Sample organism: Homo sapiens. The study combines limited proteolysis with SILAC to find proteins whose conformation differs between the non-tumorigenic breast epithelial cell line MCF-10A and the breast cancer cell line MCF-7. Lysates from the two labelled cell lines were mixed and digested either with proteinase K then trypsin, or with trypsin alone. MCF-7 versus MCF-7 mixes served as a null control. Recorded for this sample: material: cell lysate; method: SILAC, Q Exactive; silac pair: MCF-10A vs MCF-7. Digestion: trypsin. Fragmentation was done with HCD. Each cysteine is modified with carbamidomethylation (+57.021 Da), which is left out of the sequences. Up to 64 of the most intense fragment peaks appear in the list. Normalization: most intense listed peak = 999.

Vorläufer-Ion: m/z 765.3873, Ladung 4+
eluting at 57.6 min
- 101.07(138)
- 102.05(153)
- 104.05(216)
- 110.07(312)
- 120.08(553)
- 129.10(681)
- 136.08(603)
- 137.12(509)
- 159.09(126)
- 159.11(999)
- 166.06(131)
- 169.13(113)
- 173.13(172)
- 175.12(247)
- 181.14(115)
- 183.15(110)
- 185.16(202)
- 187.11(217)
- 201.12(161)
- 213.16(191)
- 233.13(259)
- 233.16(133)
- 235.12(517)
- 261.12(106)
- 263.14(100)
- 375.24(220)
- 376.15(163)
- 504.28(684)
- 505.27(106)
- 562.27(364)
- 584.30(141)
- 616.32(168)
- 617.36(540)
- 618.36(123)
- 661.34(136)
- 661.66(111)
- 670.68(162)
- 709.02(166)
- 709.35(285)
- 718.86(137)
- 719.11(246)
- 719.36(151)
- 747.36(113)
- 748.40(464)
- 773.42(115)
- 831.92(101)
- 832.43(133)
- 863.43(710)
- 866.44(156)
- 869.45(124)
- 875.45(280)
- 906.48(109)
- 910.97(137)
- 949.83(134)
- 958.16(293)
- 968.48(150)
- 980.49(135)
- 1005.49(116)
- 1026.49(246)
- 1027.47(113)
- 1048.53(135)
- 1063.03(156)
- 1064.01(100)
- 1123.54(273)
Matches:
#1 SVPHLQKVFDRYKSYSPYDMLESIR (prob. 90%)
Mods: none
Monoisotopic mass: 3057.5382 Da
Precursor error: -5.9 ppm
Bonds covered: 9 of 24
Residues the ladder does not order: S1-V2, P3-S16, S23-I24
Identified fragments:
- 101.07(138) "immonium Q"
- 102.05(153) "immonium E"
- 104.05(216) "immonium M"
- 110.07(312) "immonium H"
- 120.08(553) "immonium F"
- 129.10(681) "?"
- 136.08(603) "immonium Y"
- 137.12(509) "?"
- 159.09(126) "?"
- 159.11(999) "a2+"
- 166.06(131) "?"
- 169.13(113) "?"
- 173.13(172) "int(SI-CO)"
- 175.12(247) "y1+"
- 181.14(115) "?"
- 183.15(110) "?"
- 185.16(202) "?"
- 187.11(217) "b2+"
- 201.12(161) "int(SI)"
- 213.16(191) "?"
- 233.13(259) "int(PY-CO)"
- 233.16(133) "?"
- 235.12(517) "int(PH)"
- 261.12(106) "int(PY)"
- 263.14(100) "?"
- 375.24(220) "y3+"
- 376.15(163) "int(PYD)"
- 504.28(684) "y4+"
- 505.27(106) "?"
- 562.27(364) "y9++"
- 584.30(141) "?"
- 616.32(168) "?"
- 617.36(540) "y5+"
- 618.36(123) "?"
- 661.34(136) "?"
- 661.66(111) "?"
- 670.68(162) "?"
- 709.02(166) "?"
- 709.35(285) "?"
- 718.86(137) "y23++++"
- 719.11(246) "y23++++ 13C"
- 719.36(151) "?"
- 747.36(113) "?"
- 748.40(464) "y6+"
- 773.42(115) "b7-NH3+"
- 831.92(101) "?"
- 832.43(133) "?"
- 863.43(710) "y7+"
- 866.44(156) "?"
- 869.45(124) "?"
- 875.45(280) "?"
- 906.48(109) "?"
- 910.97(137) "?"
- 949.83(134) "?"
- 958.16(293) "y23+++"
- 968.48(150) "?"
- 980.49(135) "?"
- 1005.49(116) "?"
- 1026.49(246) "y8+"
- 1027.47(113) "?"
- 1048.53(135) "?"
- 1063.03(156) "?"
- 1064.01(100) "?"
- 1123.54(273) "y9+"